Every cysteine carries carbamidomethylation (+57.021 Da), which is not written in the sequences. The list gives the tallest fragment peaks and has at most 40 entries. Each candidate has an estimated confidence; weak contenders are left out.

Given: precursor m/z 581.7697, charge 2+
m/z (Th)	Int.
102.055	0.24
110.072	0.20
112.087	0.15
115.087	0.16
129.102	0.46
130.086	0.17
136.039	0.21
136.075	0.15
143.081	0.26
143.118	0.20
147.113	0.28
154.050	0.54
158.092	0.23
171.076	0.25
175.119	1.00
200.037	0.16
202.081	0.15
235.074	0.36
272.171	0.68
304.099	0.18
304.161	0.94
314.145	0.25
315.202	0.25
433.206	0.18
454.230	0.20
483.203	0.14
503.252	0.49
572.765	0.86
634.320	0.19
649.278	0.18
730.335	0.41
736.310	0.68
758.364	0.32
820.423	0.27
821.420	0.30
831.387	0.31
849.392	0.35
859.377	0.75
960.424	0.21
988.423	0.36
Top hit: (fo)-ERISSEEER
Estimated confidence: 70%
Other contenders: another sequence or form (30%)
Matched peaks: 102.055 is Imm-E, 112.087 is Imm-R-NH3, 158.092 is y_1-NH3, 175.119 is y_1, 304.161 is y_2, 314.145 is b_2, 433.206 is y_3, 503.252 is y_8^2+, 572.765 is precursor-H2O^2+, 649.278 is y_5, 730.335 is b_6, 736.310 is y_6, 831.387 is y_7-H2O, 849.392 is y_7, 859.377 is b_7, 960.424 is a_8, 988.423 is b_8

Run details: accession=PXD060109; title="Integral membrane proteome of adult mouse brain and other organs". The origin of the sample is Mus musculus. Sample details: genotype: wild type; material: skeletal muscle; extract: integral membrane fraction (carbonate-extracted); time: adult. The proteins were cleaved with trypsin.